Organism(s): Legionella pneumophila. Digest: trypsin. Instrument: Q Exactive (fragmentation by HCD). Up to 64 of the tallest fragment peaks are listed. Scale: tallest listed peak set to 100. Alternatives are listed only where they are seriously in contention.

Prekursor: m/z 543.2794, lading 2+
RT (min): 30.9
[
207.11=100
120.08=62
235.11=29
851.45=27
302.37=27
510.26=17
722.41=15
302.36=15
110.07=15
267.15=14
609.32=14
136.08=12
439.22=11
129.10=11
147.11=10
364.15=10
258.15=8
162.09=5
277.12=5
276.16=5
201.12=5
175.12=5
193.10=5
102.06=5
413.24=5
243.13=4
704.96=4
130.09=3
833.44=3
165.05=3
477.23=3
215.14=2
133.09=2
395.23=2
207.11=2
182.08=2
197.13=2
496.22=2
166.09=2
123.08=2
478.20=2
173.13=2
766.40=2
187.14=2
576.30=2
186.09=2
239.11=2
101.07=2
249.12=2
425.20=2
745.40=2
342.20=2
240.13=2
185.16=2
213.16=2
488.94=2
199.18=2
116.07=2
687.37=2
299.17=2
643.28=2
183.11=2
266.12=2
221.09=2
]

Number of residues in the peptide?
Its length is 9 residues.

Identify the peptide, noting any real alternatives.
SFELVAYEK, 99%

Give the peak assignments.
- 147.11: y1
- 276.16: y2
- 439.22: y3
- 510.26: y4
- 609.32: y5
- 722.41: y6
- 851.45: y7
- 235.11: b2
- 364.15: b3
- 477.23: b4
- 576.30: b5
- 129.10: y1-H2O
- 130.09: y1-NH3
- 258.15: y2-H2O
- 833.44: y7-H2O
- 207.11: a2
- 185.16: int LV-CO
- 213.16: int LV
- 215.14: int EL-CO
- 243.13: int EL
- 249.12: int FE-CO
- 277.12: int FE
- 342.20: int ELV
- 413.24: int ELVA
- 102.06: imm E
- 120.08: imm F
- 136.08: imm Y

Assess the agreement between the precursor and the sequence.
The m/z should be 543.2793 in theory, so the error is +0.2 ppm.

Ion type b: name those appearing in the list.
b2, b3, b4 and b5.